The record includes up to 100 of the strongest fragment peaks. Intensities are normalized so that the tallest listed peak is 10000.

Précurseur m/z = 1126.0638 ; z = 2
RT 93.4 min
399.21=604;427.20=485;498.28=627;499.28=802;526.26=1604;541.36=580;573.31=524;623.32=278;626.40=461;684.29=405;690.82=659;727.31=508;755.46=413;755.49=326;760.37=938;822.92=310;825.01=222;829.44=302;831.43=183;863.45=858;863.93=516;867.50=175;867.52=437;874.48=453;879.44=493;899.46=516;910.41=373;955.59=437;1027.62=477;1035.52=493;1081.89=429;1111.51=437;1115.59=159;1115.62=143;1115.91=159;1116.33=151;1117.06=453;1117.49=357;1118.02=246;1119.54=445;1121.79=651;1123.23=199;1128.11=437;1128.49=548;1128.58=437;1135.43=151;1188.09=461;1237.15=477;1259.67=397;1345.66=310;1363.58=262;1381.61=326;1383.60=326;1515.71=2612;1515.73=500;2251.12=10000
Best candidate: [Gln->pyro-Glu]-QAFPVPLPPGC[Carbamidomethyl]FQEFQHLR (prob. 0.90)
Mods: cyclisation to pyroglutamate on the N-terminus and carbamidomethylation on C11; Elemental formula: C106H151N27O26S; Calculated monoisotopic mass: 2250.1044 Da; Precursor error: +3.8 ppm; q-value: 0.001; Observed mass: 2250.113 Da
Matched peaks: 427.20 b4, 526.26 b5, 623.32 b6, 829.44 y6, 1117.06 precursor-18^2+, 1515.71 y12, 2251.12 precursor

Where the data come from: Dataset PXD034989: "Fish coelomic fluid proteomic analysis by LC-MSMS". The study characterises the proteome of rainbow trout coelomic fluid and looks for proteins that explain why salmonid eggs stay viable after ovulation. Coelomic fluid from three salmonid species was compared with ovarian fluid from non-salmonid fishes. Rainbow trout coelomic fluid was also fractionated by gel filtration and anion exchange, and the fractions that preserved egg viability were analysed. enzyme=trypsin. Analysis was carried out on timsTOF Pro.